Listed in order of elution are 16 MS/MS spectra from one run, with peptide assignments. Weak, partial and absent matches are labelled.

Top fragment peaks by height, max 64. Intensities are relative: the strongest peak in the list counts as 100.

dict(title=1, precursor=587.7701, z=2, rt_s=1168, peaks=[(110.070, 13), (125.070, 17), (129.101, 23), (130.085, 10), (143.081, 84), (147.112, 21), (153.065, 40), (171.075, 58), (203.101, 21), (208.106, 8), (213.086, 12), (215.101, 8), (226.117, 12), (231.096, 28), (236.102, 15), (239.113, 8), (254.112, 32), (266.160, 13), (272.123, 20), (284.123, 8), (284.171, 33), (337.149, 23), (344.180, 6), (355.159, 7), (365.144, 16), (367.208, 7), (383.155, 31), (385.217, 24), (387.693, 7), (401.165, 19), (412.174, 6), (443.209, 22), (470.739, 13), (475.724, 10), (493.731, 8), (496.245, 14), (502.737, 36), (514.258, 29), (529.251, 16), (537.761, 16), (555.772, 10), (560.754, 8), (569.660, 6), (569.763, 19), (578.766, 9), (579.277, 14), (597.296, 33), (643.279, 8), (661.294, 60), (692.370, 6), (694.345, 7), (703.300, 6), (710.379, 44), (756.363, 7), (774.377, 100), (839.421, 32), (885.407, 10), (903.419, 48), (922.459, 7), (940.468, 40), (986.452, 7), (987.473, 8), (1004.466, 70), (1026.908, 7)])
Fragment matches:
mz,ion
147.11,y1
284.17,y2
385.22,y3
514.26,y4
774.38,y6
387.69,y6 2+
903.42,y7
1004.47,y8
502.74,y8 2+
171.08,b2
272.12,b3
401.17,b4
129.10,y1-H2O
130.09,y1-NH3
266.16,y2-H2O
367.21,y3-H2O
496.25,y4-H2O
597.30,y5-CH4SO
710.38,y6-CH4SO
756.36,y6-H2O
839.42,y7-CH4SO
885.41,y7-H2O
443.21,y7-H2O 2+
940.47,y8-CH4SO
986.45,y8-H2O
470.74,y8-CH4SO 2+
493.73,y8-H2O 2+
529.25,y9-H2O 2+
153.07,b2-H2O
254.11,b3-H2O
383.16,b4-H2O
143.08,a2
555.77,precursor-CH4SO 2+
578.77,precursor-H2O 2+
203.10,int TE-CO
213.09,int TE-H2O
231.10,int TE
239.11,int TH
344.18,int TEL
110.07,Imm-H
Plausible peptides:
1. (ac)-GATELM(ox)ETHK [very likely, 90%]
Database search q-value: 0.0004
Protein match: Thioredoxin family protein (Fjoh_0571, A5FMG8)
Position in protein: 154-163

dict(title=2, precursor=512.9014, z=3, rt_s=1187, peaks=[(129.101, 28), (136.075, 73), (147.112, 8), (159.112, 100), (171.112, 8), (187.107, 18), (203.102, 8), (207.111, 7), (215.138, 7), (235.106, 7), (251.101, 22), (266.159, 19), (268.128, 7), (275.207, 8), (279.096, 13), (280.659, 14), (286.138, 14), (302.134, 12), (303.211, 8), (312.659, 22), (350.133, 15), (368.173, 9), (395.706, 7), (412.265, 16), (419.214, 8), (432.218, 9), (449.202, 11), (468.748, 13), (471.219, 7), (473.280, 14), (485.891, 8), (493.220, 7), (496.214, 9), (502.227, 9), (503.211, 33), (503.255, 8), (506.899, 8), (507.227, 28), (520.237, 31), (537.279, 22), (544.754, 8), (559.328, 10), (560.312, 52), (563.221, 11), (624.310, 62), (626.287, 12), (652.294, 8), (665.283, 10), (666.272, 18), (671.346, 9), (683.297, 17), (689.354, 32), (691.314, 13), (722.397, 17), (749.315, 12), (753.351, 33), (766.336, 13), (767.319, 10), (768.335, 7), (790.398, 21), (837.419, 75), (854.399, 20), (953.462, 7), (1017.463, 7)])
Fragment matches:
mz,ion
147.11,y1
303.21,y2
537.28,y4
624.31,y5
312.66,y5 2+
753.35,y6
854.40,y7
1017.46,y8
544.75,y9 2+
626.29,y10 2+
171.11,b1
286.14,b2
449.20,b3
520.24,b4
683.30,b5
129.10,y1-H2O
473.28,y4-CH4SO
560.31,y5-CH4SO
280.66,y5-CH4SO 2+
689.35,y6-CH4SO
368.17,y6-H2O 2+
790.40,y7-CH4SO
953.46,y8-CH4SO
268.13,b2-H2O
502.23,b4-H2O
503.21,b4-NH3
665.28,b5-H2O
666.27,b5-NH3
766.34,b6-H2O
767.32,b6-NH3
506.90,precursor-H2O 3+
507.23,precursor-NH3 3+
207.11,int YA-CO
235.11,int YA
251.10,int DY-CO
279.10,int DY
350.13,int DYA
136.08,Imm-Y
Plausible peptides:
1. (ac)-KDYAYTESSM(ox)RK [very likely, 90%]
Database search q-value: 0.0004
Protein match: Acyl-CoA dehydrogenase domain protein (Fjoh_4756, A5FAM0)
Position in protein: 60-71

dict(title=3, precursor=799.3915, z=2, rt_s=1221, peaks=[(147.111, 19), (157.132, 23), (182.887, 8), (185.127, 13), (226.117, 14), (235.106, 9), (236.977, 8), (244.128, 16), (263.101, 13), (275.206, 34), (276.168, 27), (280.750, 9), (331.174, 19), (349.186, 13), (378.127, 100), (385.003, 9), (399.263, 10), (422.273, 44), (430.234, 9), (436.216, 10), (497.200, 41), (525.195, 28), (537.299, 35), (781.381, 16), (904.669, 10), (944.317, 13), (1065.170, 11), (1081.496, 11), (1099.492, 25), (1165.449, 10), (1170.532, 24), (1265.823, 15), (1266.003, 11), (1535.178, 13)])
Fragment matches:
mz,ion
147.11,y1
349.19,y2
436.22,y3
1099.49,y8
1170.53,y9
185.13,b2
331.17,y2-H2O
157.13,a2
Plausible peptides:
1. ALDKADEQYKSW(ox)K [very likely, 90%]
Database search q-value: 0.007
Protein match: Aldehyde dehydrogenase (Fjoh_4244, A5FC19)
Position in protein: 27-39

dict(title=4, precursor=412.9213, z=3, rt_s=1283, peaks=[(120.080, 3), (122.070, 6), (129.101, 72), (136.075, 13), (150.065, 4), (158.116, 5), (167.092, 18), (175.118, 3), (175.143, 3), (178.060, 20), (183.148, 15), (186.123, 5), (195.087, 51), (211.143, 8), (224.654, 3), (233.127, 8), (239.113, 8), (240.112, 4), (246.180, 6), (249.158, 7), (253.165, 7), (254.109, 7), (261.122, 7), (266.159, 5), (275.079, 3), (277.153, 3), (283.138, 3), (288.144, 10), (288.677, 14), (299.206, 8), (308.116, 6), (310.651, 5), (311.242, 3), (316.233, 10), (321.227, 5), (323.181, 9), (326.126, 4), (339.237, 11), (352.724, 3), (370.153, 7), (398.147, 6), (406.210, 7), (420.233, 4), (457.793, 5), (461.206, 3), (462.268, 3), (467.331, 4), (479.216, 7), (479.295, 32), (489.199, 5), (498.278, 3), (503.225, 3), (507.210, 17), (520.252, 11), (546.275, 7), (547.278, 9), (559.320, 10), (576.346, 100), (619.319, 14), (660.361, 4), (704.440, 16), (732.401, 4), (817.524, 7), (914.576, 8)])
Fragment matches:
mz,ion
316.23,y2
479.30,y3
576.35,y4
288.68,y4 2+
704.44,y5
352.72,y5 2+
817.52,y6
914.58,y7
457.79,y7 2+
195.09,b2
323.18,b3
420.23,b4
186.12,y1-NH3
299.21,y2-NH3
462.27,y3-NH3
559.32,y4-NH3
167.09,a2
183.15,int PI-CO
211.14,int PI
233.13,int PY-CO
249.16,int YL-CO
261.12,int PY
266.16,int HK
277.15,int YL
339.24,int KPI
467.33,int KPIK
136.08,Imm-Y
Plausible peptides:
1. GHKPIKPYLR(me2) [very likely, 85%]
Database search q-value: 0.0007
Protein match: Peroxidase (Fjoh_5017, A5F9U9)
Position in protein: 196-205

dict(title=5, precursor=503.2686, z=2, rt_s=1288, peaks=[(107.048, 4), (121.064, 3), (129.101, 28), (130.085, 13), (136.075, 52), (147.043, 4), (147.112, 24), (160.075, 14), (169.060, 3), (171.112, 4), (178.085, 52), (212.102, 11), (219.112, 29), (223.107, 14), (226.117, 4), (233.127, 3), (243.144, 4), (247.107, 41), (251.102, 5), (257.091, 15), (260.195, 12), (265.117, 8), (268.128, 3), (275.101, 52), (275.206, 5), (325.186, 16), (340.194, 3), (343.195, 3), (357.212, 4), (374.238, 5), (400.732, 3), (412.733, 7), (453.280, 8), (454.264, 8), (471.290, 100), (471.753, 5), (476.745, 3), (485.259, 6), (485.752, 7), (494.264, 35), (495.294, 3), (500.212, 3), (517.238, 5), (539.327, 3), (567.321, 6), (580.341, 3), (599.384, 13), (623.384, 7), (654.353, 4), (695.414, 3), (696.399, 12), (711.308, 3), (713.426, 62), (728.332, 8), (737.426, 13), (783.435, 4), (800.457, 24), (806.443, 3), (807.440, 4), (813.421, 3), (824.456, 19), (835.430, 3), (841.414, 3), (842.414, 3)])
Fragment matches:
mz,ion
147.11,y1
260.20,y2
374.24,y3
471.29,y4
599.38,y5
713.43,y6
800.46,y7
400.73,y7 2+
268.13,b4 2+
129.10,y1-H2O
130.09,y1-NH3
453.28,y4-H2O
454.26,y4-NH3
696.40,y6-NH3
783.44,y7-NH3
275.10,b2-H2O
517.24,b4-H2O
728.33,b6-H2O
841.41,b7-H2O
178.09,a1
265.12,a2
494.26,precursor-H2O 2+
212.10,int PN
243.14,int NK
325.19,int PNL
340.19,int NKP
136.08,Imm-Y
Plausible peptides:
1. (ac)-YSNKPNLK [very likely, 90%]
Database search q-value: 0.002
Protein match: Candidate beta-glucosidase Glycoside hydrolase family 3 (Fjoh_3392, A5FEF5)
Position in protein: 387-394

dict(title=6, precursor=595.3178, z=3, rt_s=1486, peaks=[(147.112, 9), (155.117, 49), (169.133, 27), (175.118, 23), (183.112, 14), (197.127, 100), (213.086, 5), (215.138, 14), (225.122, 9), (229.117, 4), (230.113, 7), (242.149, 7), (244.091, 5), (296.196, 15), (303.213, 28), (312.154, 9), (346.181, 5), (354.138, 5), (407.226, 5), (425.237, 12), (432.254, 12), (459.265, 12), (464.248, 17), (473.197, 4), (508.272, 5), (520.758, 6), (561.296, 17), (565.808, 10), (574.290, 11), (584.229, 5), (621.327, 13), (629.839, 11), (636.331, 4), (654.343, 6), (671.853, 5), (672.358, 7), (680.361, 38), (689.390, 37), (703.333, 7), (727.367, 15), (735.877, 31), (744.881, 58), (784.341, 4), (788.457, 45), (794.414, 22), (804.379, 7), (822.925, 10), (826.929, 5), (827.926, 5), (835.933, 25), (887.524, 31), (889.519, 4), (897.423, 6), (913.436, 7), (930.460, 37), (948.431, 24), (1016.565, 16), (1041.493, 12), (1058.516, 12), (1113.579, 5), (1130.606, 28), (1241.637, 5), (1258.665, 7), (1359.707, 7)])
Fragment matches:
mz,ion
175.12,y1
303.21,y2
432.25,y3
561.30,y4
689.39,y5
788.46,y6
887.52,y7
1016.57,y8
1130.61,y9
565.81,y9 2+
1258.67,y10
629.84,y10 2+
1359.71,y11
680.36,y11 2+
744.88,y12 2+
794.41,y13 2+
822.93,y14 2+
197.13,b2
296.20,b3
425.24,b4
654.34,b6
897.42,b8
672.36,y5-NH3
1113.58,y9-NH3
1241.64,y10-NH3
621.33,y10-NH3 2+
671.85,y11-NH3 2+
735.88,y12-H2O 2+
407.23,b4-H2O
508.27,b5-H2O
636.33,b6-H2O
169.13,a2
229.12,int VE
230.11,int TQ
244.09,int NE
473.20,int ETQN
Plausible peptides:
1. (+26)-IGVETQNEVVKEEKR [likely, 80%]

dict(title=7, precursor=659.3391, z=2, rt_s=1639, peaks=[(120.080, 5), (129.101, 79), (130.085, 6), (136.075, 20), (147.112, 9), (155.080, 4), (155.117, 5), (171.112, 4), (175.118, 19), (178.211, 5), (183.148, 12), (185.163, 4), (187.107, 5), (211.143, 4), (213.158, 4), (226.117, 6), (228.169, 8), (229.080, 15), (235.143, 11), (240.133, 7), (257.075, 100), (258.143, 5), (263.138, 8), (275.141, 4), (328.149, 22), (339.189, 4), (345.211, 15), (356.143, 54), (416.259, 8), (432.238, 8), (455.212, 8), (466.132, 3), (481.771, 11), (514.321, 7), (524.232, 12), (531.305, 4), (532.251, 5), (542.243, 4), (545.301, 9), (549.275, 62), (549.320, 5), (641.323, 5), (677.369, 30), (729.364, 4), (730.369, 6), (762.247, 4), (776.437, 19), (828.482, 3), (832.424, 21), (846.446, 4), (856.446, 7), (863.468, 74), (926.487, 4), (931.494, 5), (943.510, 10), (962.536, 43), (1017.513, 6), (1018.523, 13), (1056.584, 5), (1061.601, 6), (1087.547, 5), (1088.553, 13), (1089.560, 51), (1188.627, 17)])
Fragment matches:
mz,ion
175.12,y1
549.28,y5
677.37,y6
339.19,y6 2+
776.44,y7
863.47,y8
432.24,y8 2+
962.54,y9
481.77,y9 2+
1061.60,y10
531.31,y10 2+
257.08,b2
356.14,b3
455.21,b4
542.24,b5
532.25,y5-NH3
846.45,y8-NH3
524.23,b5-H2O
229.08,a2
328.15,a3
155.08,int PG
187.11,int VS
228.17,int VK
136.08,Imm-Y
Plausible peptides:
1. (+26)-DDVVSVKPGYGR [very likely, 85%]
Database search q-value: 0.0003
Protein match: Large ribosomal subunit protein bL9 (rplI, A5FE75)
Position in protein: 16-27

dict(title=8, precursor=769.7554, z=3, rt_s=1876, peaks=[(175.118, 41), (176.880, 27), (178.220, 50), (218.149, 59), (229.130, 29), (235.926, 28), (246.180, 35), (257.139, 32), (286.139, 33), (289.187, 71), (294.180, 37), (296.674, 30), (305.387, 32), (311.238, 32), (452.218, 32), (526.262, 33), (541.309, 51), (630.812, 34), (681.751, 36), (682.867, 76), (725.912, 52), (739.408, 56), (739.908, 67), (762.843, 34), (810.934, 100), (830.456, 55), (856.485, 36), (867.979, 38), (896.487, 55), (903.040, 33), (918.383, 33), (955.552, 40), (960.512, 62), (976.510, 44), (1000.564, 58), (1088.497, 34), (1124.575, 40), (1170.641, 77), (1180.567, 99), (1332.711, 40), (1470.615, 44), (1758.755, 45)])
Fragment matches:
mz,ion
218.15,y2
289.19,y3
830.46,y8
1000.56,y10
541.31,b5
856.49,b8
955.55,b9
1170.64,b11
682.87,b13 2+
739.41,b14 2+
810.93,b15 2+
960.51,b18 2+
286.14,int GEV
739.91,b14 2+ isotope
Plausible peptides:
1. RLSPSLTTVSQHGIE(me)IGEVAAK [very likely, 85%]
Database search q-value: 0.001
Protein match: Transcriptional regulator, LacI family (Fjoh_1615, A5FJH4)
Position in protein: 286-307

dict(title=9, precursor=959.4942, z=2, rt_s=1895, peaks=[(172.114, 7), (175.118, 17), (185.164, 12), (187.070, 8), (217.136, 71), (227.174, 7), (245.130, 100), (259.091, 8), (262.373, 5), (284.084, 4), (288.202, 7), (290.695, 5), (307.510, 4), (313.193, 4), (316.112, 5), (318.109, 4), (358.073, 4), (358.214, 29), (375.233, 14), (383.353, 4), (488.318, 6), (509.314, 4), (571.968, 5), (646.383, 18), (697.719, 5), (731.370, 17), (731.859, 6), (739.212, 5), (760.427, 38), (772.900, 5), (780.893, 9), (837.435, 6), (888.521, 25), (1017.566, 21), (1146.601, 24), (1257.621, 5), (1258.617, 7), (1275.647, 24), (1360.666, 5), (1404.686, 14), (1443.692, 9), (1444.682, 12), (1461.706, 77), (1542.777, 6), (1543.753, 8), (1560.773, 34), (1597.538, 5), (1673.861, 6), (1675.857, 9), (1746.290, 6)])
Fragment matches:
mz,ion
175.12,y1
288.20,y2
375.23,y3
488.32,y4
646.38,y6
760.43,y7
888.52,y8
1017.57,y9
1146.60,y10
1275.65,y11
1404.69,y12
1461.71,y13
1560.77,y14
780.89,y14 2+
1673.86,y15
837.44,y15 2+
245.13,b2
358.21,b3
1543.75,b14
1258.62,y11-NH3
1443.69,y13-H2O
1444.68,y13-NH3
1542.78,y14-H2O
217.14,a2
187.07,int GE
227.17,int LI
259.09,int EE
316.11,int GEE
Plausible peptides:
1. MLIVGEEEEKNGTISIR [near certain, 99%]
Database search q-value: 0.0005
Protein match: Threonine--tRNA ligase (thrS, A5FP01)
Position in protein: 598-614

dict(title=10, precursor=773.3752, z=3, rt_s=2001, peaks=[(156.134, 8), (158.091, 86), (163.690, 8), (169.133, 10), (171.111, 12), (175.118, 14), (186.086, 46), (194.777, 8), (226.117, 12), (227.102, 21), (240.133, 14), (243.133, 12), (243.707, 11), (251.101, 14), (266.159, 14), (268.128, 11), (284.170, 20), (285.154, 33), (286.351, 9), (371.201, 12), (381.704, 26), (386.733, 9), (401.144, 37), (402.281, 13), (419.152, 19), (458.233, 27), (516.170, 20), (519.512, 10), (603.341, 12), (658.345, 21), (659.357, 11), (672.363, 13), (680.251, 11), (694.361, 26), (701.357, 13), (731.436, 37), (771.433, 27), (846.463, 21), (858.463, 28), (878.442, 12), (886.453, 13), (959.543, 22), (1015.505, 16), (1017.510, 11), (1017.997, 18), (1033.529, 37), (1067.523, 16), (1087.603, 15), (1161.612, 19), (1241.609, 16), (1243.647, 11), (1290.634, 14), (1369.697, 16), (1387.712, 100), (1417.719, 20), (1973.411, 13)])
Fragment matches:
mz,ion
284.17,y2
371.20,y3
458.23,y4
658.35,y6
771.43,y7
886.45,y8
1033.53,y9
1161.61,y10
1387.71,y12
694.36,y12 2+
878.44,y16 2+
186.09,b2
285.15,b3
266.16,y2-H2O
1015.51,y9-H2O
1369.70,y12-H2O
268.13,b3-NH3
158.09,a2
171.11,int AV
227.10,int PE
419.15,int YN(-nh3)GT
Plausible peptides:
1. NAVDYN(-nh3)GTIPEKFDLSISSHK [likely, 70%]

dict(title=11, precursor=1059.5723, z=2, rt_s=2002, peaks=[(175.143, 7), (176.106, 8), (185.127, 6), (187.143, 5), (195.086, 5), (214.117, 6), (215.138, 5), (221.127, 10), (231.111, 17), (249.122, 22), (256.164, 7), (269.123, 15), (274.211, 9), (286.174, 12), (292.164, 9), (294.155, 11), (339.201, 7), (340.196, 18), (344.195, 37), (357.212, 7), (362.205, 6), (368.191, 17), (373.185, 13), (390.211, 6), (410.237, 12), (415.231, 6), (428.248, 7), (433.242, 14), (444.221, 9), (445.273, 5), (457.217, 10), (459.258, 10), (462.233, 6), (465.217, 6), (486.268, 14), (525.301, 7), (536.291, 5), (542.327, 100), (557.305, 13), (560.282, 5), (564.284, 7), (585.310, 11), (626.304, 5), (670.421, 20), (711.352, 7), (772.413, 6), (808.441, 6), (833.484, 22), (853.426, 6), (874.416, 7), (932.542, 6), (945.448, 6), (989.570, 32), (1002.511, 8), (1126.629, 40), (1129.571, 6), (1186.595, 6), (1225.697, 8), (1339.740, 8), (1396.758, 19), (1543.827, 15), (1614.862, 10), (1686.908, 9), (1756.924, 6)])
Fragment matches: no assignments
Plausible peptides: unidentified

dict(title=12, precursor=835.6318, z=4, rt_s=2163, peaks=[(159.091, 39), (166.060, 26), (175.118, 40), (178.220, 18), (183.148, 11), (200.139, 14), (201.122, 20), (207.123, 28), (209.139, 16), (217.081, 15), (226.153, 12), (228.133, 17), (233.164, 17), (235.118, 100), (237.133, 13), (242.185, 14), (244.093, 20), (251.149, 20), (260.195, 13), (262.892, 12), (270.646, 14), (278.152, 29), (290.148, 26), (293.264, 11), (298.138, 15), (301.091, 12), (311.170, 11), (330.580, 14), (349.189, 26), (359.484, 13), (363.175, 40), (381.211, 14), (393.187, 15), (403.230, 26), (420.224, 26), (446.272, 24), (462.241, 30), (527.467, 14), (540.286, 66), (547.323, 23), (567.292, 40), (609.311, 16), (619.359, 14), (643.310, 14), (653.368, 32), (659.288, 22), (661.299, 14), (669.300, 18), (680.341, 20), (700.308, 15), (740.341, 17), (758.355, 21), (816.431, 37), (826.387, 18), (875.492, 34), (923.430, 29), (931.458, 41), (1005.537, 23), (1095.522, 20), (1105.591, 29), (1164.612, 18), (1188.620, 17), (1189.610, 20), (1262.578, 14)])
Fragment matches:
mz,ion
175.12,y1
290.15,y2
403.23,y3
540.29,y4
270.65,y4 2+
653.37,y5
816.43,y6
931.46,y7
740.34,b6-NH3
659.29,b10-NH3 2+
159.09,Imm-W
Plausible peptides:
1. DKYNHVWNNYHFHVENFYDYLHLDR isolated at M+1 [very likely, 85%]
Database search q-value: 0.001
Protein match: Chromosome segregation protein (Fjoh_2587, A5FGQ3)
Position in protein: 227-251

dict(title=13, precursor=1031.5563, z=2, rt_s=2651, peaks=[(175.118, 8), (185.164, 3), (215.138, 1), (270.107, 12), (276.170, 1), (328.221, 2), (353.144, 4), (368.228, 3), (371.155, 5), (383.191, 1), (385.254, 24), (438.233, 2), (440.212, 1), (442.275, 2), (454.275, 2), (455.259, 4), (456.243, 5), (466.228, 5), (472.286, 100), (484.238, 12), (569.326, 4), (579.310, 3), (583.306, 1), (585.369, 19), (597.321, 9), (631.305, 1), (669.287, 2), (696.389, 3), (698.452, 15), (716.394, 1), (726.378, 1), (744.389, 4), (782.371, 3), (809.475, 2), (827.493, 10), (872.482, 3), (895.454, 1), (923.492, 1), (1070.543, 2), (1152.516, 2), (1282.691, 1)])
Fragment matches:
mz,ion
175.12,y1
385.25,y3
472.29,y4
585.37,y5
698.45,y6
827.49,y7
583.31,b6
696.39,b7
809.48,b8
368.23,y3-NH3
454.28,y4-H2O
455.26,y4-NH3
185.16,a2
215.14,int TL
270.11,int PGD
276.17,int FK
328.22,int TLI
371.16,int PGDT
383.19,int LPGD
484.24,int PGDTL
597.32,int PGDTLI
Plausible peptides:
1. VLPGDTLIFKC(triox)ELISPIR [likely, 80%]

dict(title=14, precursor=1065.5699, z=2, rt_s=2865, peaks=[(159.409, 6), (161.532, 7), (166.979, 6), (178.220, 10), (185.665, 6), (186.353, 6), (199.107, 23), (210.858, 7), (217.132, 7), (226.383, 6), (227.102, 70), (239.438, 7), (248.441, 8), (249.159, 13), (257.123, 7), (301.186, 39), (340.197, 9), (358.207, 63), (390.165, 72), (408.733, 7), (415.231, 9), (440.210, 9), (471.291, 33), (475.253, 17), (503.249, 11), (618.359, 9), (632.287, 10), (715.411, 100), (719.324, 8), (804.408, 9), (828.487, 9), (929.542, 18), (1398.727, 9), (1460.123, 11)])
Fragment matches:
mz,ion
301.19,y3
358.21,y4
471.29,y5
618.36,y6
715.41,y7
828.49,y8
929.54,y9
227.10,b2
390.17,b3
503.25,b4
632.29,b5
719.32,b6
340.20,y4-H2O
199.11,a2
475.25,a4
257.12,int QQ
415.23,int PFLG
Plausible peptides:
1. PEYIESLQQITLPFLGPGK [near certain, 99%]
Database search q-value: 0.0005
Protein match: Transcriptional regulator, XRE family (Fjoh_1968, A5FIG9)
Position in protein: 115-133

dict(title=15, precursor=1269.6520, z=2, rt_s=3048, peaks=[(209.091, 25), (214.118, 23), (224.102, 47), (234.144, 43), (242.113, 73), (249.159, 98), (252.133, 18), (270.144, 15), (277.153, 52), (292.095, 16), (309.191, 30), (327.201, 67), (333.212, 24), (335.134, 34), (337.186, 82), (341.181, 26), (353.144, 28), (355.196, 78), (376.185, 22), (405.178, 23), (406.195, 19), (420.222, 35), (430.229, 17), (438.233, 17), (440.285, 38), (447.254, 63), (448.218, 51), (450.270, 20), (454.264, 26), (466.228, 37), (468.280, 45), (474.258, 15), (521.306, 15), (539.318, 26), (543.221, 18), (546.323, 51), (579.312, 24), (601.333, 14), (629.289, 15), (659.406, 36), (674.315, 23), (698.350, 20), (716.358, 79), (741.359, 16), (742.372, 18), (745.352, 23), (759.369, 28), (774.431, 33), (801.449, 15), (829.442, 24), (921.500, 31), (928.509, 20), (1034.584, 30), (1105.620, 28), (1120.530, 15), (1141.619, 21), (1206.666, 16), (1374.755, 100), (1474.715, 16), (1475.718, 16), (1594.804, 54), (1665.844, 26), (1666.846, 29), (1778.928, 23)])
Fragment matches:
mz,ion
234.14,y2
333.21,y3
447.25,y4
546.32,y5
659.41,y6
774.43,y7
921.50,y8
1034.58,y9
1105.62,y10
1206.67,y11
1374.76,y13
1594.80,y15
1665.84,y16
1778.93,y17
277.15,b2
406.20,b3
430.23,y4-NH3
629.29,b6-H2O
742.37,b7-H2O
249.16,a2
224.10,int PGS-H2O
242.11,int PGS
252.13,int PAT-H2O
270.14,int PAT
292.10,int AGM(diox)
327.20,int IVN
341.18,int PATA
355.20,int PGSI
376.19,int LFD
405.18,int LAGM(diox)
454.26,int PATAL
468.28,int PGSIL
539.32,int PGSILA
601.33,int PATALF
1666.85,y16 isotope
Plausible peptides:
1. YIEPGSILAGM(diox)PATALFDIVNVSK [very likely, 90%]
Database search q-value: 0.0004
Protein match: Efflux transporter, RND family, MFP subunit (Fjoh_1267, A5FKH6)
Position in protein: 179-202

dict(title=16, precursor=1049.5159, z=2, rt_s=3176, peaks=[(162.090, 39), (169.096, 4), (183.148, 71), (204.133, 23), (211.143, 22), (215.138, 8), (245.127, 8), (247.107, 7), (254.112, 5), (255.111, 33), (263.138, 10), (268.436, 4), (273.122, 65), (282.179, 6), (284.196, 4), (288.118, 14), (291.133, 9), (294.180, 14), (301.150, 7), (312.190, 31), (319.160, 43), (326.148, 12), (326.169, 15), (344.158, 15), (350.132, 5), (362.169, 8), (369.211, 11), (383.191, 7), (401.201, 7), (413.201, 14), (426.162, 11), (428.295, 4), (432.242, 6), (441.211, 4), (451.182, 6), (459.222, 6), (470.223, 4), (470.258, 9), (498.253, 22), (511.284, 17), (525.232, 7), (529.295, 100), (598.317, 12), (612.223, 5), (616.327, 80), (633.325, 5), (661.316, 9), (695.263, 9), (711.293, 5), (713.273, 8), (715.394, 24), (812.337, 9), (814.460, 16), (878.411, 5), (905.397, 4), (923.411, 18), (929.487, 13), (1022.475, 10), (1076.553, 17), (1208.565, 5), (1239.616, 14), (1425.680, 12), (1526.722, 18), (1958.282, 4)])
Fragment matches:
mz,ion
204.13,y2
319.16,y3
432.24,y4
529.30,y5
616.33,y6
715.39,y7
814.46,y8
929.49,y9
1076.55,y10
1239.62,y11
1425.68,y13
1526.72,y14
291.13,b2
362.17,b3
459.22,b4
1022.48,b9
301.15,y3-H2O
511.28,y5-H2O
598.32,y6-H2O
273.12,b2-H2O
344.16,b3-H2O
441.21,b4-H2O
162.09,a1
263.14,a2
169.10,int AP
183.15,int PI-CO
211.14,int PI
215.14,int IT
282.18,int API
288.12,int TGE
294.18,int PIT-H2O
312.19,int PIT
326.17,int PID
350.13,int GEY
369.21,int PITG
383.19,int PIDG
401.20,int ITGE
413.20,int SPID
426.16,int YFD
451.18,int TGEY
498.25,int PITGE
525.23,int YFDV
661.32,int PITGEY
Plausible peptides:
1. (ac)-FTAPITGEYFDVVSPIDGK [very likely, 85%]
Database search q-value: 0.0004
Protein match: Aldehyde dehydrogenase (Fjoh_2967, A5FFM7)
Position in protein: 22-40

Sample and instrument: Sample organism: Flavobacterium johnsoniae UW101. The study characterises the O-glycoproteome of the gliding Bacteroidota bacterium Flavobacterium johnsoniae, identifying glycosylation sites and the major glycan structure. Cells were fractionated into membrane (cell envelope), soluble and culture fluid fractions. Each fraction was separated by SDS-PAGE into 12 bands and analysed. Sample conditions: strain: UW101; material: soluble fraction; extract: SDS-PAGE gel bands, trypsin digest. Cleaved with trypsin. What were the spectra measured on? Orbitrap Fusion Lumos.